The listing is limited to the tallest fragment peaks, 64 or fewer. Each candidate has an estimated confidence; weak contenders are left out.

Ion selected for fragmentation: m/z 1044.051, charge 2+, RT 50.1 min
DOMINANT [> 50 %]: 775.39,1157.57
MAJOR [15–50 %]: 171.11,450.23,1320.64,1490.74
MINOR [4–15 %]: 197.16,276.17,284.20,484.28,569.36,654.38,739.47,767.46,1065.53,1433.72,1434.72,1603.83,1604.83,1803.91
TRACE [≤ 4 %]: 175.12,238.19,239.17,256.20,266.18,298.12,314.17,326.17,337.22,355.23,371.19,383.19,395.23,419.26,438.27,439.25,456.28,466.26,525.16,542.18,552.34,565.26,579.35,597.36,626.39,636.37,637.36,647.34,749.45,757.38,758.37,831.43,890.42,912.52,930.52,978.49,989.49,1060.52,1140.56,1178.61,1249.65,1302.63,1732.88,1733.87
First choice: [+42.0106]-KIAELGIYPAVDPLDSTSR (very likely, 85%); or none of these (long shot, 15%)
Calculated monoisotopic mass: 2086.0946 Da
Matched intensity: 88%
Bond coverage: 15 of 18
Source protein: ATP synthase subunit beta (atpD, A5FLS1)
Protein's organism: Flavobacterium johnsoniae
Measured neutral mass: 2086.087 Da
Residues the ladder does not order: P13-L14, S16-S18
Assignments:
b1 171.11
y1 175.12
a2 256.20
b2-H2O 266.18
b2 284.20
IAE internal 314.17
DPL internal 326.17
b3-H2O 337.22
b3 355.23
AELG internal 371.19
PAVD internal 383.19
y4 450.23
a4 456.28
b4-H2O 466.26
b4 484.28
y5 565.26
a5 569.36
b5-H2O 579.35
b5 597.36
a6 626.39
b6-H2O 636.37
b6-NH3 637.36
b6 654.38
a7 739.47
b7-H2O 749.45
y7-H2O 757.38
y7-NH3 758.37
b7 767.46
y7 775.39
y8 890.42
b8-H2O 912.52
b8 930.52
y9 989.49
y10 1060.52
y11-NH3 1140.56
y11 1157.57
y12-H2O 1302.63
y12 1320.64
y13 1433.72
y13 M+1 1434.72
y14 1490.74
y15 1603.83
y15 M+1 1604.83
y16 1732.88
y16 M+1 1733.87
y17 1803.91

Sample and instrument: Sample: Flavobacterium johnsoniae UW101. The sample: strain: UW101; extract: SDS-PAGE gel bands, trypsin digest. The proteins underwent trypsin digestion. Acquisition instrument: Orbitrap Fusion Lumos.